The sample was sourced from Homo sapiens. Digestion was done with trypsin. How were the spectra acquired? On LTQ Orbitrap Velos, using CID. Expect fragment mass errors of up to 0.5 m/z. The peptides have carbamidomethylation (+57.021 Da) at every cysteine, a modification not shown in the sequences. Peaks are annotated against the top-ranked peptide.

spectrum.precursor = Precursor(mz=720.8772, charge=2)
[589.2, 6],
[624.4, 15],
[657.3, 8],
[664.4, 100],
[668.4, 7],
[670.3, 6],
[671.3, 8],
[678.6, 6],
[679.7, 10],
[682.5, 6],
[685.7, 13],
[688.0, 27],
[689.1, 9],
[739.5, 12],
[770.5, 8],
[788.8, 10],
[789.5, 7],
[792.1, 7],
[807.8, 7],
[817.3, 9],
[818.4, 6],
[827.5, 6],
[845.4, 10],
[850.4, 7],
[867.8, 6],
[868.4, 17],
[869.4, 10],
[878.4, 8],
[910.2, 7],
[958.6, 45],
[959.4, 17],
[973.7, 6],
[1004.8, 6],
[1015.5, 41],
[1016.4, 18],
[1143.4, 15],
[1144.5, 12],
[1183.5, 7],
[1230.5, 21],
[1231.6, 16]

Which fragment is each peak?
y5: 624.4
y6 +D: 739.5
y7 +E: 868.4
y8 +F: 1015.5
y10 +GA: 1143.4
y11 +S: 1230.5
y12²⁺ +P: 664.4
b8: 817.3
y7-H2O: 850.4
b8 isotope: 818.4
y7 isotope: 869.4
y8 isotope: 1016.4
y10 isotope: 1144.5
y11 isotope: 1231.6

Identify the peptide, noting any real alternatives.
IPSGAFEDLENLK(+8) 0.99

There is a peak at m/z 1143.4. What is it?
The peak at m/z 1143.4 comes from y10, that is, the last 10 residues (GAFEDLENLK), charge 1+.

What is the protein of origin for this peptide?
Peroxidasin homolog (PXDN, Q92626), residues 101 to 113.

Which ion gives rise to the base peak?
You are looking at y12²⁺ at m/z 664.4, which corresponds to the last 12 residues (PSGAFEDLENLK), charge 2+.